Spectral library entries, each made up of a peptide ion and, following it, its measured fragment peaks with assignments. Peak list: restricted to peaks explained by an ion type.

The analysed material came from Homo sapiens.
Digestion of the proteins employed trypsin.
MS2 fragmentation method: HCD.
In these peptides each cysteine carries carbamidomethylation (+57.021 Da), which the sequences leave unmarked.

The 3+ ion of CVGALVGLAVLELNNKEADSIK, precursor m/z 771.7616
129.104	47 = y1-H2O
133.044	145 = a1
147.114	59 = y1
185.130	69 = int(AL)
185.166	275 = int(LV-CO)
213.162	120 = int(LV)
232.113	999 = a2
242.152	147 = int(GAL)
260.108	240 = b2
284.198	353 = int(ALV)
317.130	242 = b3
341.222	102 = int(VGAL)
347.232	74 = y3
360.172	50 = a4
388.168	149 = b4
470.266	105 = int(LELN)
501.253	84 = b5
533.300	41 = y5
736.903	43 = y13++
857.480	188 = y16++
857.980	231 = y16++ 13C
904.476	54 = y8
907.014	163 = y17++
963.556	121 = y18++
1018.527	96 = y9
1027.590	295 = y20++
1131.606	83 = y10
1260.657	141 = y11
1373.740	147 = y12
1472.808	74 = y13
1473.809	79 = y13 13C
1543.846	68 = y14
1713.937	43 = y16
Assignment confidence: 0.99